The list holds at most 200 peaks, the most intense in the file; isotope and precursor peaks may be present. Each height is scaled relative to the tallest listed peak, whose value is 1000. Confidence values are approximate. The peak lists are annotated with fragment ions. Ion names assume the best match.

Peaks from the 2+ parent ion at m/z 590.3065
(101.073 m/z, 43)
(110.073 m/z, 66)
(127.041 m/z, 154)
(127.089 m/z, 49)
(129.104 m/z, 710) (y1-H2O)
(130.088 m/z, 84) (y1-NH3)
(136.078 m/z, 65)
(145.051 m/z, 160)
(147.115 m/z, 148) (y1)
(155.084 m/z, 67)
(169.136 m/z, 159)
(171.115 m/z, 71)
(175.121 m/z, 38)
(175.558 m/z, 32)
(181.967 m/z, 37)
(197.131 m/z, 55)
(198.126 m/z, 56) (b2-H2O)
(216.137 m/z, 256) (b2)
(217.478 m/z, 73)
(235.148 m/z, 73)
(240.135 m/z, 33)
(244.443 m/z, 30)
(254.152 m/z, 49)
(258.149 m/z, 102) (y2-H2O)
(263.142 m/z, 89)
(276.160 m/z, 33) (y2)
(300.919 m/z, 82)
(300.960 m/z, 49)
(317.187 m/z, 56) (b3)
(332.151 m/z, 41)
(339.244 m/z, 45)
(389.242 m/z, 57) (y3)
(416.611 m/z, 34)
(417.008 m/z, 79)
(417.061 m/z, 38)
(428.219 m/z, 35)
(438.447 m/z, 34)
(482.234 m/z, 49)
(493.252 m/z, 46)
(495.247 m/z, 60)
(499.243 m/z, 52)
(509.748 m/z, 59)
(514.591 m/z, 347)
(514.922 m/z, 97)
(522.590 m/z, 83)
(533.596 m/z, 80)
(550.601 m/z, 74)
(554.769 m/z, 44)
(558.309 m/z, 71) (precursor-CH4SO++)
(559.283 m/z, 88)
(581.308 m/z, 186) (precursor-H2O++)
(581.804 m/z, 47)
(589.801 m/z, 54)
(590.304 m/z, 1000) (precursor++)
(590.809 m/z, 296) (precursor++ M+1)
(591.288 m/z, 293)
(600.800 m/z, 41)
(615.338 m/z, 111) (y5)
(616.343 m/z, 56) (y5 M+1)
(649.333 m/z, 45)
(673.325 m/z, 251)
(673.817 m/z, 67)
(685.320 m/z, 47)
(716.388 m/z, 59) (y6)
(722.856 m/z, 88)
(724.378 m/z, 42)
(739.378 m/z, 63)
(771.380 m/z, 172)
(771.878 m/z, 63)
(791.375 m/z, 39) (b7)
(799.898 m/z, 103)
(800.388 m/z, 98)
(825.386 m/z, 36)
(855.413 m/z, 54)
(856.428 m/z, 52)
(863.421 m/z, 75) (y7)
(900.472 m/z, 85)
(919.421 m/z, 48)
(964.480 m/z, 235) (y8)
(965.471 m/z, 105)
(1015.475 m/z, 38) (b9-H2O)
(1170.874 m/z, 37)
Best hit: SKTM[Oxidation]TPELEK
Confidence in the match: almost certain, 99%
Mods: oxidation on M4
Calculated monoisotopic mass: 1178.5853 Da
Precursor mass error: +11.1 ppm
Intensity explained: 44%
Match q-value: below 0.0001

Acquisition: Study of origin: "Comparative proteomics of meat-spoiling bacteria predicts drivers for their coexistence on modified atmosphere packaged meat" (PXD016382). Experimental condition: material: bacterial cells; medium: meat simulation medium; time: exponential growth phase. The peptides come from proteins digested with trypsin. Instrument: Q Exactive HF-X (fragmentation by HCD).